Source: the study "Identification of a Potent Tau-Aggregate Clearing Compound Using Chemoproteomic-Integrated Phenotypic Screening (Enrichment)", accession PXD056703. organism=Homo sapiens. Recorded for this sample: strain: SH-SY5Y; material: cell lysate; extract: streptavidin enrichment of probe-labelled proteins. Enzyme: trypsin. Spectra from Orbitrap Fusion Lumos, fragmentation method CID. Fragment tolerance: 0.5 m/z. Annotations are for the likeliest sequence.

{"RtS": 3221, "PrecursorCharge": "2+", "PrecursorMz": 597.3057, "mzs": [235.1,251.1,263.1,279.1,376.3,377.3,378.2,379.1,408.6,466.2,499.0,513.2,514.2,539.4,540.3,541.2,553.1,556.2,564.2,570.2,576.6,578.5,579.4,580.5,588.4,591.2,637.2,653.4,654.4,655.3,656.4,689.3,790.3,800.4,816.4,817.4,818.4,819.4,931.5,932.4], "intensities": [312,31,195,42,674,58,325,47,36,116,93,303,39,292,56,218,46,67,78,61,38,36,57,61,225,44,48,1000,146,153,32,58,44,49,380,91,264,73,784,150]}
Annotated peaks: 376.3 (y1 +K(tmt)), 539.4 (y2 +Y), 653.4 (y4 +GG), 816.4 (y5 +Y), 931.5 (y6 +D), 466.2 (y6++), 263.1 (b2 +YV), 378.2 (b3 +D), 541.2 (b4 +Y), 655.3 (b6 +GG), 818.4 (b7 +Y), 579.4 (y3-NH3), 637.2 (b6-H2O), 800.4 (b7-H2O), 235.1 (a2), 570.2 (a5), 790.3 (a7), 588.4 (parent-H2O++), 377.3 (y1 isotope), 379.1 (b3 isotope), 540.3 (y2 isotope), 654.4 (y4 isotope), 656.4 (b6 isotope), 817.4 (y5 isotope), 819.4 (b7 isotope), 932.4 (y6 isotope)
What it could be: {"YVDYGGYK(tmt)": "99%"}
Modifications: a TMT 6/10/11-plex tag on K8; Chemical formula: C54[13C]4H81N10[15N]O16; Theoretical neutral mass: 1192.5967 Da; Intensity explained: 86%; Organism: Homo sapiens; Neutral mass: 1192.597 Da; Order not fixed by the main ion series: Y1-V2